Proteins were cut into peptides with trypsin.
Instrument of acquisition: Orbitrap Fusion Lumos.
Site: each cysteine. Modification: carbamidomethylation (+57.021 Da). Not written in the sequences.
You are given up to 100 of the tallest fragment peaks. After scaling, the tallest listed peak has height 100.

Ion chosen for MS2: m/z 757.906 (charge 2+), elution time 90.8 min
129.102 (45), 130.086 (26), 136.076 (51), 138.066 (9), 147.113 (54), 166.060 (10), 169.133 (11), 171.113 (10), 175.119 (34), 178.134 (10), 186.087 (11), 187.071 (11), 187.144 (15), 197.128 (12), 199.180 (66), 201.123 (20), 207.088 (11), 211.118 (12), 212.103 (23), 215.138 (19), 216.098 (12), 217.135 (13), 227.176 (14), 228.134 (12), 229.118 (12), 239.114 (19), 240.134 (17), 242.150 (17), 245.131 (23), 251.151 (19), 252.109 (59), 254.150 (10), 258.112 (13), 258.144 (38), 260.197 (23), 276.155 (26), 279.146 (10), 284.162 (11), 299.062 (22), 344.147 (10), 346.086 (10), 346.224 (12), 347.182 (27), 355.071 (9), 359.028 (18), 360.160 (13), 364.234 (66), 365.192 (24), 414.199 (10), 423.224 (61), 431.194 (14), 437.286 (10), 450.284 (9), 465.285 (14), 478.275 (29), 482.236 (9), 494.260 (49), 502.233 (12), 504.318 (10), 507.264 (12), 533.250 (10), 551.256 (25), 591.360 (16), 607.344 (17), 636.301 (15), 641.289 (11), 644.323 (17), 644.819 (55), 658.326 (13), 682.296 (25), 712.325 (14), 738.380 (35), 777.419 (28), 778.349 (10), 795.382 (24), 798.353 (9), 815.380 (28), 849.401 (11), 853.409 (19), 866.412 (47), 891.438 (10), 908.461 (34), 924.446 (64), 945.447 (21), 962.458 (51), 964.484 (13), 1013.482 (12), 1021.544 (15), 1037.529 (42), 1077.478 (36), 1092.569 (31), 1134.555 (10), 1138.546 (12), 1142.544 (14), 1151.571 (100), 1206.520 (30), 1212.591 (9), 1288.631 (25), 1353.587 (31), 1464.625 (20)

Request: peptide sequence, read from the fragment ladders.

The uncharged mass of the precursor at m/z 757.906 (2+) is 1513.797 Da.

y series (read from the C-terminus; start 19.018, water plus a proton):
y1 147.113: +128.095 = K
y2 276.155: +129.042 = E
y3 423.224: +147.069 = F
y4 494.260: +71.036 = A
y5 607.344: +113.084 = L/I
y6 738.380: +131.036 = M
y7 853.409: +115.029 = D
y8 924.446: +71.037 = A
y9 1037.529: +113.083 = L/I
y10 1151.571: +114.042 = N
y11 1288.631: +137.060 = H
Remaining mass between the last y ion and MH+: 226.17 = a gap consistent with L/I + L/I

b series from the N-terminal end, starting value H+ (1.007):
b2 227.176: +226.169 = a gap consistent with L/I + L/I
b3 364.234: +137.058 = H
b4 478.275: +114.041 = N
b5 591.360: +113.085 = L/I
b7 777.419: +186.059 = a gap consistent with A + D, or E + G
b8 908.461: +131.042 = M
b9 1021.544: +113.083 = L/I

Putting the steps together: <226.169>HNLADMLAFEK. This is not a full sequence. Read L as L or I.

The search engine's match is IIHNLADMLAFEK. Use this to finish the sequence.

- II: calculated 226.168, observed 226.169
Its calculated mass is 1513.796 Da, and the precursor gives 1513.797.

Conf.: 0.99
Peak identities: y10 1151.57, a2 199.18, b3 364.23, y8 924.45, y3 423.22, int. HN 252.11, y11²⁺ 644.82, y1 147.11, y4 494.26, y1-H2O 129.10, y9 1037.53, y2-H2O 258.14, y6 738.38, b8 908.46, b4 478.28, b7 777.42, y2 276.16, y1-NH3 130.09, y11 1288.63, int. IHN 365.19, int. ML 245.13, y7 853.41, int. IH 251.15, y5 607.34, b5 591.36, y11-NH3²⁺ 636.30, b9 1021.54, int. LADM 431.19, b2 227.18, int. ML-CO 217.14, int. DML 360.16, b3-H2O 346.22, int. NL 228.13, int. AD 187.07, y10-NH3 1134.56, b8-NH3 891.44, int. NLAD 414.20, a4 450.28